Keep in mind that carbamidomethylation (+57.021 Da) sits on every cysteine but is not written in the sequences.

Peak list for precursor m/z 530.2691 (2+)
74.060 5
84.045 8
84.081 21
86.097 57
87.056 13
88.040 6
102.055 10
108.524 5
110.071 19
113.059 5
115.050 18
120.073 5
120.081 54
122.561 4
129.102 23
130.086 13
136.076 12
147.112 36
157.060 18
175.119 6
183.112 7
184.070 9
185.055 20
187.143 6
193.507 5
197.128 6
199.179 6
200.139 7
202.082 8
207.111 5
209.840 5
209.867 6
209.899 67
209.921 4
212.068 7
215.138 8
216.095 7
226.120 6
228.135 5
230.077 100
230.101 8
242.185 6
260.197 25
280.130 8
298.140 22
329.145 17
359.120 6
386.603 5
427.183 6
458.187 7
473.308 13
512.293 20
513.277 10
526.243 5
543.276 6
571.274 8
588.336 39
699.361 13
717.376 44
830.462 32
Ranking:
- NN[+0.9840]LEDNVIK, probability 60%
- N[+0.9840]NLEDNVIK, probability 35%
Labelled peaks under the best match:
74.060 5 ?
84.045 8 immonium E-H2O
84.081 21 immonium K-NH3
86.097 57 immonium L/I
87.056 13 a1+
88.040 6 immonium D
102.055 10 immonium E
108.524 5 ?
110.071 19 ?
113.059 5 ?
115.050 18 ?
120.073 5 ?
120.081 54 ?
122.561 4 ?
129.102 23 y1-H2O+
130.086 13 y1-NH3+
136.076 12 ?
147.112 36 y1+
157.060 18 ?
175.119 6 ?
183.112 7 ?
184.070 9 ?
185.055 20 ?
187.143 6 ?
193.507 5 ?
197.128 6 ?
199.179 6 ?
200.139 7 ?
202.082 8 a2+
207.111 5 ?
209.840 5 ?
209.867 6 ?
209.899 67 ?
209.921 4 ?
212.068 7 b2-H2O+
215.138 8 ?
216.095 7 ?
226.120 6 ?
228.135 5 ?
230.077 100 b2+
230.101 8 ?
242.185 6 y2-H2O+
260.197 25 y2+
280.130 8 ?
298.140 22 ?
329.145 17 DNV internal
359.120 6 EDN internal
386.603 5 ?
427.183 6 ?
458.187 7 EDNV internal
473.308 13 y4+
512.293 20 ?
513.277 10 ?
526.243 5 ?
543.276 6 ?
571.274 8 ?
588.336 39 y5+
699.361 13 y6-H2O+
717.376 44 y6+
830.462 32 y7+

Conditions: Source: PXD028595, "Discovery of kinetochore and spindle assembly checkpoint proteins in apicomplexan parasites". This sample is of Plasmodium berghei anka origin. The study seeks kinetochore and spindle assembly checkpoint proteins in apicomplexan parasites, which lack most canonical kinetochore components. Tagged candidate proteins in Plasmodium berghei were immunoprecipitated and their interacting partners identified by LC-MS/MS, leading to nine new apicomplexan kinetochore proteins. The sample: strain: ANKA; extract: immunoprecipitation (on-bead digest). The instrument was Q Exactive HF.